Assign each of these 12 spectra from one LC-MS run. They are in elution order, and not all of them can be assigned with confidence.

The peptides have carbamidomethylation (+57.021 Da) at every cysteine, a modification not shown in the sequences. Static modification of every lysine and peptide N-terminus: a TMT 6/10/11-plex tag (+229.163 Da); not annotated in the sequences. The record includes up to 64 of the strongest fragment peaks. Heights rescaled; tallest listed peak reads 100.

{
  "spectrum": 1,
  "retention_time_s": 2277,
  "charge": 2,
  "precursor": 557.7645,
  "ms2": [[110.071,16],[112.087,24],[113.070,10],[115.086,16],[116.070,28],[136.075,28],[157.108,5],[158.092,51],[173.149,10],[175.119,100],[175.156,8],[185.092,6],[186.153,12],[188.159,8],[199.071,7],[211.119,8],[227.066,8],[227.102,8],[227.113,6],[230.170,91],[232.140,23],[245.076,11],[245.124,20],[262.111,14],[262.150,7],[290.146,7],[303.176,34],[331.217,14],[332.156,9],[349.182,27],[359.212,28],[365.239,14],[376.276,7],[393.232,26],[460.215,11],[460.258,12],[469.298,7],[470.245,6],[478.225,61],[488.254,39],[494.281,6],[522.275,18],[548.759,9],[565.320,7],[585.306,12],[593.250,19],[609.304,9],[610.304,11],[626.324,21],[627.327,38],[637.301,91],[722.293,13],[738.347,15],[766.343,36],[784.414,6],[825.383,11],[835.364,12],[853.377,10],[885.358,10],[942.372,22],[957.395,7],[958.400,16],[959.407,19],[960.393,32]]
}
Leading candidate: YEDESSR, 0.99
Modifications: only the fixed ones
Formula: C43[13C]4H72N11[15N]O19
Calculated monoisotopic mass: 1113.5141 Da
Share of listed intensity explained: 58%
Species: Homo sapiens
Observed mass: 1113.514 Da
Residues whose order the peaks leave open: none
Peak annotations:
m/z 112.09: imm R-NH3
m/z 136.08: imm Y
m/z 157.11: y1-H2O
m/z 158.09: y1-NH3
m/z 175.12: y1
m/z 227.07: int. ED-H2O
m/z 230.17: tag ion
m/z 245.08: int. ED
m/z 245.12: y2-NH3
m/z 262.15: y2
m/z 332.16: y3-NH3
m/z 349.18: y3
m/z 365.24: a1
m/z 393.23: b1
m/z 460.22: y4-H2O
m/z 478.23: y4
m/z 494.28: a2
m/z 522.28: b2
m/z 548.76: prec-H2O²⁺
m/z 593.25: y5
m/z 609.30: a3
m/z 637.30: b3
m/z 722.29: y6
m/z 738.35: a4
m/z 766.34: b4
m/z 825.38: a5
m/z 835.36: b5-H2O
m/z 853.38: b5

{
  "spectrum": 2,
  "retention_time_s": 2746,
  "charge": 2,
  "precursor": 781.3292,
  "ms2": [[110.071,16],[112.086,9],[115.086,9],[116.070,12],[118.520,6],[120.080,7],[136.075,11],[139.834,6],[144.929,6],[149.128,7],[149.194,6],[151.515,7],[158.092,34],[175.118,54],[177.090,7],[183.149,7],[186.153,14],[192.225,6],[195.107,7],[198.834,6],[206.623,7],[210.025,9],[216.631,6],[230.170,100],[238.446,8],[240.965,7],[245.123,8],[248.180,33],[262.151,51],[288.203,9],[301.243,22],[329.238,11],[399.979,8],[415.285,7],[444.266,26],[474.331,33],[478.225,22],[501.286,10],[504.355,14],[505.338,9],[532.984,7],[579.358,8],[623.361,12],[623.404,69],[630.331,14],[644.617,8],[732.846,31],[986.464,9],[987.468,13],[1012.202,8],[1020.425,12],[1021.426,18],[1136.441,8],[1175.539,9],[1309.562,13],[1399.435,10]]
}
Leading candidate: VDGET[Phospho]ASDSESR, 0.55; alternatively VDGETAS[Phospho]DSESR, 0.45
Localization is not certain.
Species: Homo sapiens
Observed mass: 1560.644 Da
Peak annotations under the best match:
m/z 112.09: imm R-NH3
m/z 158.09: y1-NH3
m/z 175.12: y1
m/z 230.17: tag ion
m/z 245.12: y2-NH3
m/z 262.15: y2
m/z 301.24: a1
m/z 329.24: b1
m/z 444.27: b2
m/z 478.23: y4
m/z 501.29: b3
m/z 630.33: b4
m/z 986.46: b8-H3PO4
m/z 1020.43: y10-H3PO4

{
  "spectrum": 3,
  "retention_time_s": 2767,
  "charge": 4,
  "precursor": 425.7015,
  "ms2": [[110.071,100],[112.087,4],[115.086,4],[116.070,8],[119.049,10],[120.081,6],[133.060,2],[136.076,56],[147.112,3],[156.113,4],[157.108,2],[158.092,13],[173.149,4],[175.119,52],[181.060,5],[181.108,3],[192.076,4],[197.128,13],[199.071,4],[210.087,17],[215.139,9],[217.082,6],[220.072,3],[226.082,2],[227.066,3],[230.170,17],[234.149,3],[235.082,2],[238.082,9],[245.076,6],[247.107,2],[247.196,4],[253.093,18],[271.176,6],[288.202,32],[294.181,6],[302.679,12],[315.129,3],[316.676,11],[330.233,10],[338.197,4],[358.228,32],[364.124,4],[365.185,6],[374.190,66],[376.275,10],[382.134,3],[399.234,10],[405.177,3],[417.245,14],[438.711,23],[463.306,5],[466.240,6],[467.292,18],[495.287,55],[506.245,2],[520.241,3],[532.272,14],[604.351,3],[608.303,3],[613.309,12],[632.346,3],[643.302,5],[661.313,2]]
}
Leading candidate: QHHDEYEDEIR, 0.99
Modifications: only the fixed ones
Formula: C69[13C]4H107N20[15N]O26
Calculated monoisotopic mass: 1698.7801 Da
Share of listed intensity explained: 76%
Species: Homo sapiens
Observed mass: 1698.777 Da
Residues whose order the peaks leave open: none
Peak annotations:
m/z 110.07: imm H
m/z 112.09: imm R-NH3
m/z 136.08: imm Y
m/z 157.11: y1-H2O
m/z 158.09: y1-NH3
m/z 175.12: y1
m/z 217.08: int. DE-CO
m/z 227.07: int. DE-H2O
m/z 230.17: tag ion
m/z 245.08: int. DE
m/z 253.09: int. HD
m/z 271.18: y2-NH3
m/z 288.20: y2
m/z 316.68: b3²⁺
m/z 330.23: a1
m/z 358.23: b1
m/z 364.12: int. HDE-H2O
m/z 365.19: b4-H2O²⁺
m/z 374.19: b4²⁺
m/z 382.13: int. HDE
m/z 399.23: y3-H2O
m/z 417.25: y3
m/z 438.71: b5²⁺
m/z 467.29: a2
m/z 495.29: b2
m/z 520.24: b6²⁺
m/z 532.27: y4
m/z 604.35: a3
m/z 632.35: b3
m/z 643.30: y5-H2O
m/z 661.31: y5

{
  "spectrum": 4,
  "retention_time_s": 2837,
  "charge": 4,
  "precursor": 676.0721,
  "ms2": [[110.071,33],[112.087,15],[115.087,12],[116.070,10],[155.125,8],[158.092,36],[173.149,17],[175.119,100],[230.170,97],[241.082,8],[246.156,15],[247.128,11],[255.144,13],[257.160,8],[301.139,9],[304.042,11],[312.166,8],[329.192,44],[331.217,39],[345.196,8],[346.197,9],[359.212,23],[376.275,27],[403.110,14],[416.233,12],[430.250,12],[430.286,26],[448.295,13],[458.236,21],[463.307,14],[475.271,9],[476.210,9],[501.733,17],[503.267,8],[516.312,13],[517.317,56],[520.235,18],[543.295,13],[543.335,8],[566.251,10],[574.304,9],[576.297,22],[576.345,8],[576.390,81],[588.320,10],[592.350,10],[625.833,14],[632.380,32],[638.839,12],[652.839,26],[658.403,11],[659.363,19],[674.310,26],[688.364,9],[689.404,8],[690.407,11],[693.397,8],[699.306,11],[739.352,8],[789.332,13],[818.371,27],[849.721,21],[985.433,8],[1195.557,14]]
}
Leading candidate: GESAEDKEHEEGRDSEEGPR, 0.99
Modifications: only the fixed ones
Formula: C103[13C]8H175N31[15N]2O45
Calculated monoisotopic mass: 2700.2629 Da
Share of listed intensity explained: 44%
Species: Homo sapiens
Observed mass: 2700.259 Da
Residues whose order the peaks leave open: G1-E2, E5-D6, H9-E10, G12-R13, S15-E16, G18-P19
Peak annotations:
m/z 110.07: imm H
m/z 112.09: imm R-NH3
m/z 158.09: y1-NH3
m/z 175.12: y1
m/z 230.17: tag ion
m/z 255.14: y2-NH3
m/z 312.17: y3-NH3
m/z 329.19: y3
m/z 416.23: b2
m/z 458.24: y4
m/z 475.27: a3
m/z 501.73: y9²⁺
m/z 503.27: b3
m/z 566.25: y10²⁺
m/z 574.30: b4
m/z 588.32: b7²⁺
m/z 652.84: b8²⁺
m/z 674.31: y6
m/z 699.31: y12²⁺
m/z 789.33: y7
m/z 818.37: b6
m/z 985.43: y9-NH3

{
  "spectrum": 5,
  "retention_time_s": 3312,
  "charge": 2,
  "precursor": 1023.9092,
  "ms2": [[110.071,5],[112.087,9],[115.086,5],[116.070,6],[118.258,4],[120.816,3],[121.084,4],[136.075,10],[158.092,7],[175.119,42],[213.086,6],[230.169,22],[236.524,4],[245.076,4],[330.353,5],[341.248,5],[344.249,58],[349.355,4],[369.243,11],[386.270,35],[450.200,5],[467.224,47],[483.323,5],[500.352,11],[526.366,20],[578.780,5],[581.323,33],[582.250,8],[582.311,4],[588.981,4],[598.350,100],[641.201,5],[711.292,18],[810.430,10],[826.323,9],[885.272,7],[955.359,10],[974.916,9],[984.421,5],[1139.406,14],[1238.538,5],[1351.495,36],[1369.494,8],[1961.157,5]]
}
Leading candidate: RPDPDS[Phospho]DEDEDYER, 0.99
Modifications: phosphorylation on S6
Formula: C77[13C]4H121N21[15N]O38P
Calculated monoisotopic mass: 2045.8054 Da
Share of listed intensity explained: 70%
Species: Homo sapiens
Observed mass: 2045.804 Da
Residues whose order the peaks leave open: P4-D5, S6-D7, Y12-E13
Peak annotations:
m/z 112.09: imm R-NH3
m/z 136.08: imm Y
m/z 158.09: y1-NH3
m/z 175.12: y1
m/z 213.09: int. PD
m/z 230.17: tag ion
m/z 245.08: int. DE
m/z 386.27: b1
m/z 450.20: y3-NH3
m/z 467.22: y3
m/z 483.32: b2
m/z 581.32: b3-NH3
m/z 582.25: y4
m/z 598.35: b3
m/z 711.29: y5
m/z 810.43: b5
m/z 826.32: y6
m/z 955.36: y7
m/z 974.92: prec-H3PO4²⁺
m/z 1139.41: y9-H3PO4
m/z 1238.54: b9-H3PO4
m/z 1351.50: y11-H3PO4

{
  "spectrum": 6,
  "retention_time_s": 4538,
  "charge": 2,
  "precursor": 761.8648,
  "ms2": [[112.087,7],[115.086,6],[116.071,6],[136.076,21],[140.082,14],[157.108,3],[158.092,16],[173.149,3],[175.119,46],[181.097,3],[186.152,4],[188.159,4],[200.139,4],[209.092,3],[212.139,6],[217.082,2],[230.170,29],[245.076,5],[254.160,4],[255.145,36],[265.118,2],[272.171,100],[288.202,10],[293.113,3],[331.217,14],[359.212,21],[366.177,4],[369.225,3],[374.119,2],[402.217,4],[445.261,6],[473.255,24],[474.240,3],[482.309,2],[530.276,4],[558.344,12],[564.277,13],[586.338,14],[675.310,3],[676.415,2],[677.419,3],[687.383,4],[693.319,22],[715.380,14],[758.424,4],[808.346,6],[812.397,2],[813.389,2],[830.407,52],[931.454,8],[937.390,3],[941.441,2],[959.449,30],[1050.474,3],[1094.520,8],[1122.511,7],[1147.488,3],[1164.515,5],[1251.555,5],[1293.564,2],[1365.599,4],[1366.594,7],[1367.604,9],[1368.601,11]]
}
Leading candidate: ENLEDEYEPR, 0.99
Modifications: only the fixed ones
Formula: C62[13C]4H100N15[15N]O25
Calculated monoisotopic mass: 1521.7150 Da
Share of listed intensity explained: 82%
Species: Homo sapiens
Observed mass: 1521.715 Da
Residues whose order the peaks leave open: none
Peak annotations:
m/z 112.09: imm R-NH3
m/z 136.08: imm Y
m/z 157.11: y1-H2O
m/z 158.09: y1-NH3
m/z 175.12: y1
m/z 217.08: int. ED-CO
m/z 230.17: tag ion
m/z 245.08: int. ED
m/z 254.16: y2-H2O
m/z 255.15: y2-NH3
m/z 265.12: int. EY-CO
m/z 272.17: y2
m/z 293.11: int. EY
m/z 331.22: a1
m/z 359.21: b1
m/z 374.12: int. EDE
m/z 445.26: a2
m/z 473.26: b2
m/z 558.34: a3
m/z 564.28: y4
m/z 586.34: b3
m/z 675.31: y5-H2O
m/z 687.38: a4
m/z 693.32: y5
m/z 715.38: b4
m/z 808.35: y6
m/z 812.40: b5-H2O
m/z 830.41: b5
m/z 931.45: a6
m/z 937.39: y7
m/z 941.44: b6-H2O
m/z 959.45: b6
m/z 1050.47: y8
m/z 1094.52: a7
m/z 1122.51: b7
m/z 1147.49: y9-NH3
m/z 1164.52: y9
m/z 1251.56: b8

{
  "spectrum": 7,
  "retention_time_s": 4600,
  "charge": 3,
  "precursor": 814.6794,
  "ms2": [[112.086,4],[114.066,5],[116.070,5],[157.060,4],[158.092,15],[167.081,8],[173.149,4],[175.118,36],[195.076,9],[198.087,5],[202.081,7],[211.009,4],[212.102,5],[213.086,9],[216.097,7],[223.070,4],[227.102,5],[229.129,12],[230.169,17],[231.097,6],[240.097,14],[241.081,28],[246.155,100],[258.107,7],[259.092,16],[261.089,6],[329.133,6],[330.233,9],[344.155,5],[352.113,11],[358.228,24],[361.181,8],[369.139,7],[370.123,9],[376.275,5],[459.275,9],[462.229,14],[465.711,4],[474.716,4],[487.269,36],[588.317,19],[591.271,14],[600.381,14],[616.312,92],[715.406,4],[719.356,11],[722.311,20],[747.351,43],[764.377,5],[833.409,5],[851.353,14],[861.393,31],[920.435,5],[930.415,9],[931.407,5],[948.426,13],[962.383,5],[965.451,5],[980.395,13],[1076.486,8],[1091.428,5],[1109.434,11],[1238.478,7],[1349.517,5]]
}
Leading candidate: QEEMNSQQEEEEMETDAR, 0.99
Modifications: only the fixed ones
Formula: C92[13C]4H153N26[15N]O43S2
Calculated monoisotopic mass: 2441.0162 Da
Share of listed intensity explained: 85%
Species: Homo sapiens
Observed mass: 2441.016 Da
Residues whose order the peaks leave open: none
Peak annotations:
m/z 112.09: imm R-NH3
m/z 158.09: y1-NH3
m/z 175.12: y1
m/z 198.09: int. SQ-H2O
m/z 202.08: int. NS
m/z 213.09: int. ET-H2O
m/z 216.10: int. SQ
m/z 229.13: y2-NH3
m/z 230.17: tag ion
m/z 231.10: int. ET
m/z 240.10: int. QE-H2O
m/z 241.08: int. EE-H2O
m/z 246.16: y2
m/z 258.11: int. QE
m/z 259.09: int. EE
m/z 261.09: int. EM
m/z 330.23: a1
m/z 344.16: y3-NH3
m/z 358.23: b1
m/z 361.18: y3
m/z 459.28: a2
m/z 462.23: y4
m/z 487.27: b2
m/z 588.32: a3
m/z 591.27: y5
m/z 616.31: b3
m/z 719.36: a4
m/z 722.31: y6
m/z 747.35: b4
m/z 851.35: y7
m/z 861.39: b5
m/z 920.44: a6
m/z 930.42: b6-H2O
m/z 931.41: b6-NH3
m/z 948.43: b6
m/z 962.38: y8-H2O
m/z 980.40: y8
m/z 1076.49: b7
m/z 1091.43: y9-H2O
m/z 1109.43: y9
m/z 1238.48: y10
m/z 1349.52: y11-NH3

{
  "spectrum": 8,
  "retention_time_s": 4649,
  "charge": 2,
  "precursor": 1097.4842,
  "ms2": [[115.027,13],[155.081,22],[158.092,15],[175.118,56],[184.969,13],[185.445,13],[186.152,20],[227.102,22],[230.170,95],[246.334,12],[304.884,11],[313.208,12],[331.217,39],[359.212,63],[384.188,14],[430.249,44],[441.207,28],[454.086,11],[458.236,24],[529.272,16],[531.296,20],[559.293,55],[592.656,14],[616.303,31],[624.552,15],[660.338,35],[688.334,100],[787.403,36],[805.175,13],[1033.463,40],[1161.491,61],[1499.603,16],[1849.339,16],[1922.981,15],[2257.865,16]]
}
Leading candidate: EAEEVMDAGCQESAGPER, 0.99
Modifications: only the fixed ones
Formula: C84[13C]4H141N24[15N]O36S2
Calculated monoisotopic mass: 2192.9517 Da
Share of listed intensity explained: 79%
Species: Homo sapiens
Observed mass: 2192.954 Da
Residues whose order the peaks leave open: M6-D7, A8-E12, G15-E17
Peak annotations:
m/z 155.08: int. GP
m/z 158.09: y1-NH3
m/z 175.12: y1
m/z 227.10: int. PE
m/z 230.17: tag ion
m/z 331.22: a1
m/z 359.21: b1
m/z 384.19: y3-NH3
m/z 430.25: b2
m/z 441.21: y4-NH3
m/z 458.24: y4
m/z 529.27: y5
m/z 531.30: a3
m/z 559.29: b3
m/z 616.30: y6
m/z 660.34: a4
m/z 688.33: b4
m/z 787.40: b5
m/z 1033.46: b7
m/z 1161.49: y11

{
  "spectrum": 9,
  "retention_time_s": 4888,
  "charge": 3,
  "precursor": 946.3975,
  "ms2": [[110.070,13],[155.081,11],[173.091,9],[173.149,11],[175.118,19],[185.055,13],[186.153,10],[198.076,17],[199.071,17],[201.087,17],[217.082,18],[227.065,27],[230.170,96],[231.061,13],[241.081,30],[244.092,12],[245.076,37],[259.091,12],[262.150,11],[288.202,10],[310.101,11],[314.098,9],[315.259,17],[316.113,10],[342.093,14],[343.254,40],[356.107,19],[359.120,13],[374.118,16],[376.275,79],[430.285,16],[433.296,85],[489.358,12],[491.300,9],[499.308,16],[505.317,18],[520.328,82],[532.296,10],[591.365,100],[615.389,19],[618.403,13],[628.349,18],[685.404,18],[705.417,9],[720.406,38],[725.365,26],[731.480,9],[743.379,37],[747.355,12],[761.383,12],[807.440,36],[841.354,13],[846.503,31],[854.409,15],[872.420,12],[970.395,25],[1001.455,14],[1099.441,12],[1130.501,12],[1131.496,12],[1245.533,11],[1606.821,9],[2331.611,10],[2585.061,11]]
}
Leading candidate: LSS[Phospho]EDEEEDEAEDDQSEASGK, 0.98
Modifications: phosphorylation on S3
Formula: C104[13C]8H176N25[15N]2O56P
Calculated monoisotopic mass: 2836.1701 Da
Share of listed intensity explained: 72%
Species: Homo sapiens
Observed mass: 2836.171 Da
Residues whose order the peaks leave open: S3-D5, E8-Q15
Peak annotations:
m/z 173.09: int. EA-CO
m/z 199.07: int. SE-H2O
m/z 201.09: int. EA
m/z 217.08: int. SE
m/z 227.07: int. ED-H2O
m/z 230.17: tag ion
m/z 231.06: int. DD
m/z 241.08: int. EE-H2O
m/z 244.09: int. DQ
m/z 245.08: int. ED
m/z 259.09: int. EE
m/z 315.26: a1
m/z 316.11: int. DEA
m/z 343.25: b1
m/z 356.11: int. EDE-H2O
m/z 359.12: int. DDQ
m/z 374.12: int. EDE
m/z 376.28: y1
m/z 430.29: b2
m/z 433.30: y2
m/z 499.31: b3-H3PO4
m/z 520.33: y3
m/z 591.37: y4
m/z 628.35: b4-H3PO4
m/z 720.41: y5
m/z 743.38: b5-H3PO4
m/z 807.44: y6
m/z 841.35: b5
m/z 872.42: b6-H3PO4
m/z 970.40: b6
m/z 1001.46: b7-H3PO4
m/z 1099.44: b7
m/z 1130.50: b8-H3PO4
m/z 1131.50: b8-H3PO4 13C
m/z 1245.53: b9-H3PO4

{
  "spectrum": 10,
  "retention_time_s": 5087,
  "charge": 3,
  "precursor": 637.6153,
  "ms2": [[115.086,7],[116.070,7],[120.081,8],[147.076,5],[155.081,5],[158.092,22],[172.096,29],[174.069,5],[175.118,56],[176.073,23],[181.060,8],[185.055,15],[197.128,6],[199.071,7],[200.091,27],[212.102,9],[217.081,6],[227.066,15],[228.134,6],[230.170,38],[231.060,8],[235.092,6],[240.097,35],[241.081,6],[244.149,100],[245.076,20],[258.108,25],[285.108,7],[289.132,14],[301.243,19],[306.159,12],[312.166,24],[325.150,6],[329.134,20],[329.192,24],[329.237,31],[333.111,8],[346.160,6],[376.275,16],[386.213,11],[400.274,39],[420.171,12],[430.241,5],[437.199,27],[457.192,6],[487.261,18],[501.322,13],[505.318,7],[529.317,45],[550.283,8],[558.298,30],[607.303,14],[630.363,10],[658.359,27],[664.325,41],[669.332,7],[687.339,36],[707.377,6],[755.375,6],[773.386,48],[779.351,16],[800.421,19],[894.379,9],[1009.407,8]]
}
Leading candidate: VAEEDEDDDGGIMMR, 0.99
Modifications: only the fixed ones
Formula: C73[13C]4H124N19[15N]O32S2
Calculated monoisotopic mass: 1909.8236 Da
Share of listed intensity explained: 49%
Species: Homo sapiens
Observed mass: 1909.824 Da
Residues whose order the peaks leave open: none
Peak annotations:
m/z 158.09: y1-NH3
m/z 175.12: y1
m/z 217.08: int. ED-CO
m/z 227.07: int. ED-H2O
m/z 228.13: int. GGI
m/z 230.17: tag ion
m/z 231.06: int. DD
m/z 245.08: int. ED
m/z 289.13: y2-NH3
m/z 301.24: a1
m/z 306.16: y2
m/z 329.24: b1
m/z 400.27: b2
m/z 420.17: y3-NH3
m/z 437.20: y3
m/z 501.32: a3
m/z 529.32: b3
m/z 550.28: y4
m/z 607.30: y5
m/z 630.36: a4
m/z 658.36: b4
m/z 664.33: y6
m/z 755.38: b5-H2O
m/z 773.39: b5
m/z 779.35: y7
m/z 894.38: y8
m/z 1009.41: y9

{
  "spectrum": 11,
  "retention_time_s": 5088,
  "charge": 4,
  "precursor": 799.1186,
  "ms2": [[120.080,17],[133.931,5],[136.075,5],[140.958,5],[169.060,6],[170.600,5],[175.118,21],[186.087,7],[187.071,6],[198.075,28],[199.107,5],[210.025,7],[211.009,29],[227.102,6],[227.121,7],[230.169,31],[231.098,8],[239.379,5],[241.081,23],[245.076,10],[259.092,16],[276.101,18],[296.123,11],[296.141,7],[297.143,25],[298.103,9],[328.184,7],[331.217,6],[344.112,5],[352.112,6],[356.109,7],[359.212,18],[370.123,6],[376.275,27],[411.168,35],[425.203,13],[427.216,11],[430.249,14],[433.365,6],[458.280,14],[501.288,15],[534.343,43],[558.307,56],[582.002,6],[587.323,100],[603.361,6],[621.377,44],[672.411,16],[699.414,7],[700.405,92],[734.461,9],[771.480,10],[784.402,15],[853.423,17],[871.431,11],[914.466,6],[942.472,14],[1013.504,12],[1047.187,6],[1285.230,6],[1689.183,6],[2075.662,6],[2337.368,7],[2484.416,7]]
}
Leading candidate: AEAGPESAAGGQEEEEGEDEEELSGTK, 0.90
Modifications: only the fixed ones
Formula: C124[13C]8H207N31[15N]2O58
Calculated monoisotopic mass: 3192.4472 Da
Share of listed intensity explained: 32%
Species: Homo sapiens
Observed mass: 3192.445 Da
Residues whose order the peaks leave open: A1-E2, P5-E6, G10-E22, G25-T26
Peak annotations:
m/z 186.09: int. AGG
m/z 230.17: tag ion
m/z 376.28: y1
m/z 430.25: b2
m/z 501.29: b3
m/z 534.34: y3
m/z 558.31: b4
m/z 603.36: y4-H2O
m/z 621.38: y4
m/z 734.46: y5
m/z 784.40: b6
m/z 853.42: b7-H2O
m/z 871.43: b7
m/z 942.47: b8
m/z 1013.50: b9

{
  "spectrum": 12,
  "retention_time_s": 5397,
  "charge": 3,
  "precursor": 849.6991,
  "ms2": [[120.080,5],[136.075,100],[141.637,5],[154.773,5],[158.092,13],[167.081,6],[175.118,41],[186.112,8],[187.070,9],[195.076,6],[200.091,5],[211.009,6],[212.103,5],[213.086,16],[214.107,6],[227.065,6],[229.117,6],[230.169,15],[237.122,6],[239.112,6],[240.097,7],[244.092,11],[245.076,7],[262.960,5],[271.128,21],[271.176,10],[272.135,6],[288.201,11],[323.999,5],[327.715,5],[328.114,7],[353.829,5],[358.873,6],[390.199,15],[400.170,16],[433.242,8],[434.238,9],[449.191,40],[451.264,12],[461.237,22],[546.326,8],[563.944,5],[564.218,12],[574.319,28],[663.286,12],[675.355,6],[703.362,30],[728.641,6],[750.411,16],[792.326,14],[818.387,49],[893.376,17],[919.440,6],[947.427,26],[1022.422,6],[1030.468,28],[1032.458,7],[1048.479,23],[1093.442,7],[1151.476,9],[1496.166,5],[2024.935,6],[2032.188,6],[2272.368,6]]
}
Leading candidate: CALEDETYADGAETEVDCNR, 0.99
Modifications: only the fixed ones
Formula: C99[13C]4H160N27[15N]O43S2
Calculated monoisotopic mass: 2546.0740 Da
Share of listed intensity explained: 66%
Species: Homo sapiens
Observed mass: 2546.075 Da
Residues whose order the peaks leave open: Y8-A12, C18-N19
Peak annotations:
m/z 136.08: imm Y
m/z 158.09: y1-NH3
m/z 175.12: y1
m/z 187.07: int. AD
m/z 227.07: int. ED-H2O
m/z 229.12: int. EV
m/z 230.17: tag ion
m/z 244.09: int. ADG
m/z 245.08: int. ED
m/z 272.14: y2-NH3
m/z 390.20: b1
m/z 433.24: a2
m/z 449.19: y3
m/z 461.24: b2
m/z 546.33: a3
m/z 564.22: y4
m/z 574.32: b3
m/z 663.29: y5
m/z 703.36: b4
m/z 792.33: y6
m/z 818.39: b5
m/z 893.38: y7
m/z 919.44: a6
m/z 947.43: b6
m/z 1022.42: y8
m/z 1030.47: b7-H2O
m/z 1048.48: b7

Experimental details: The sample under study is from Homo sapiens. Sample conditions: strain: KKU-055; material: biliary tract cancer cells; extract: whole proteome. Proteolytic enzyme: trypsin. The mass spectrometer was Q Exactive.